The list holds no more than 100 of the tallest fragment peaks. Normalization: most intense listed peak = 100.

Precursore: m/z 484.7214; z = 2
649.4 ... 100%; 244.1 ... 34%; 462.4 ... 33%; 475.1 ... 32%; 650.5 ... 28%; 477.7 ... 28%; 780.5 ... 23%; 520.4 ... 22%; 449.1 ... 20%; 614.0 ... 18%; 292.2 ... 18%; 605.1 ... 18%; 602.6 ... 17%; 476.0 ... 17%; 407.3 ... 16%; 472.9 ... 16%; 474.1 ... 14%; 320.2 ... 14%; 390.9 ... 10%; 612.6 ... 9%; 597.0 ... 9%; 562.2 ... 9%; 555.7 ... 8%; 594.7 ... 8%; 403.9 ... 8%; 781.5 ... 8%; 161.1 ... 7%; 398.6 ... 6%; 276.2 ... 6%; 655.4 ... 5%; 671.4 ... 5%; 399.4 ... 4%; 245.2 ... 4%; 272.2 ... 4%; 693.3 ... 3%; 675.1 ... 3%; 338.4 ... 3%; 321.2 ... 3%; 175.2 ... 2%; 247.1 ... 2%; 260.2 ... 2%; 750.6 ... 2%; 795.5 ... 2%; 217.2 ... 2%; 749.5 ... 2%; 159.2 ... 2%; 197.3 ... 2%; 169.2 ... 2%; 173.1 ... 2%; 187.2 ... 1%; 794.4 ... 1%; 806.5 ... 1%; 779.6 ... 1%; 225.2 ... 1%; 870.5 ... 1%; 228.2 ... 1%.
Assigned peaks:
- y1, 175.2
- y2, 276.2
- y3, 407.3
- y4, 520.4
- y5, 649.4
- y6, 780.5
- y6 2+, 390.9
- b2, 320.2
- b3, 449.1
- b4, 562.2
- b5, 693.3
- b6, 794.4
- a1, 161.1
- a2, 292.2
- y5 isotope, 650.5
- y6 isotope, 781.5
Peptide: [+57.0215]-MMEIMTR (confidence 80%); or M[+57.0215]MEIMTR (confidence 10%)
The site of the modification is ambiguous.
Observed mass: 967.428 Da

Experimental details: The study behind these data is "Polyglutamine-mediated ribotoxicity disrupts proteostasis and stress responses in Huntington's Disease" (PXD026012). The study's record names Homo sapiens and Mus musculus. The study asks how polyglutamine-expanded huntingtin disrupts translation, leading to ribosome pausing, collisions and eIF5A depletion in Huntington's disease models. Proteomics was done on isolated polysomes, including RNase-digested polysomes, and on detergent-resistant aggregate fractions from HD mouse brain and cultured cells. Digestion protease: trypsin. Low-resolution MS/MS; allow 0.5 m/z on fragment masses.